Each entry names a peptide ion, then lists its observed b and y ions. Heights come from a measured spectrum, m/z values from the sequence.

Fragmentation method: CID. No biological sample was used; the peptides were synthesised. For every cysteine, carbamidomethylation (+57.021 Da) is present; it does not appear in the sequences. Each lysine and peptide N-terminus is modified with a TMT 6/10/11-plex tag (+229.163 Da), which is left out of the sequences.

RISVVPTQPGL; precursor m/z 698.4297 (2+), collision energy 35
    286.176  38.0% (y3)
    386.271  3.0% (b1)
    392.766  4.0% (b5^2+)
    414.235  2.0% (y4)
    441.292  3.0% (b6^2+)
    491.816  7.0% (b7^2+)
    499.355  2.0% (b2)
    555.845  100.0% (b8^2+)
    586.387  2.0% (b3)
    604.372  7.0% (b9^2+)
    612.335  33.0% (y6)
    632.882  19.0% (b10^2+)
    685.456  11.0% (b4)
    711.404  6.0% (y7)
    784.524  92.0% (b5)
    881.577  1.0% (b6)
    982.625  12.0% (b7)
    1110.683  95.0% (b8)

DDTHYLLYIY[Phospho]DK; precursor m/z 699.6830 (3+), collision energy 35
    345.197  3.0% (b1)
    349.669  15.0% (b4^2+)
    376.276  24.0% (y1)
    424.212  8.0% (y4^2+)
    431.201  62.0% (b5^2+)
    460.224  16.0% (b2)
    487.743  100.0% (b6^2+)
    491.303  14.0% (y2)
    505.743  18.0% (y5^2+)
    544.285  84.0% (b7^2+)
    561.272  5.0% (b3)
    562.286  6.0% (y6^2+)
    618.828  2.0% (y7^2+)
    625.816  48.0% (b8^2+)
    682.358  26.0% (b9^2+)
    734.332  56.0% (y3)
    803.873  17.0% (b10^2+)
    819.413  12.0% (y10^2+)
    847.416  49.0% (y4)
    861.394  16.0% (b5)
    876.926  1.0% (y11^2+)
    974.478  7.0% (b6)
    1010.480  60.0% (y5)
    1087.562  15.0% (b7)
    1123.564  14.0% (y6)
    1236.648  2.0% (y7)
    1250.625  3.0% (b8)

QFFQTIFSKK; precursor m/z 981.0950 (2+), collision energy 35
    358.229  36.0% (b1)
    376.276  28.0% (y1)
    505.297  55.0% (b2)
    540.863  3.0% (y5^2+)
    591.387  7.0% (y6^2+)
    652.366  46.0% (b3)
    655.416  4.0% (y7^2+)
    728.950  11.0% (y8^2+)
    733.534  29.0% (y2)
    780.424  66.0% (b4)
    793.461  29.0% (b9^2+)
    802.484  57.0% (y9^2+)
    820.566  76.0% (y3)
    881.472  87.0% (b5)
    967.634  100.0% (y4)
    994.556  26.0% (b6)
    1080.718  49.0% (y5)
    1141.624  42.0% (b7)
    1181.766  64.0% (y6)
    1228.656  13.0% (b8)
    1309.824  38.0% (y7)
    1456.893  42.0% (y8)
    1585.914  16.0% (b9)
    1603.961  49.0% (y9)

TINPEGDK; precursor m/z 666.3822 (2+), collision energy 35
    331.218  31.0% (b1)
    339.187  2.0% (y4^2+)
    376.276  100.0% (y1)
    387.713  3.0% (y5^2+)
    444.302  30.0% (b2)
    491.303  5.0% (y2)
    501.277  8.0% (y7^2+)
    548.324  47.0% (y3)
    558.345  95.0% (b3)
    655.398  6.0% (b4)
    677.367  8.0% (y4)
    774.419  92.0% (y5)
    784.440  30.0% (b5)
    841.462  5.0% (b6)
    888.462  46.0% (y6)
    956.489  85.0% (b7)
    1001.547  25.0% (y7)

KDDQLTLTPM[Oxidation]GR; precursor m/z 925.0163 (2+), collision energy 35
    476.229  6.0% (y4)
    577.276  5.0% (y5)
    587.428  12.0% (b1)
    636.882  1.0% (b7^2+)
    687.406  5.0% (b8^2+)
    690.360  1.0% (y6)
    702.455  63.0% (b2)
    791.408  5.0% (y7)
    809.450  1.0% (b10^2+)
    817.482  100.0% (b3)
    837.960  4.0% (b11^2+)
    904.492  5.0% (y8)
    945.541  5.0% (b4)
    1032.551  45.0% (y9)
    1058.625  8.0% (b5)
    1147.578  27.0% (y10)
    1159.672  4.0% (b6)
    1262.604  7.0% (y11)
    1272.756  10.0% (b7)
    1373.804  17.0% (b8)
    1674.914  3.0% (b11)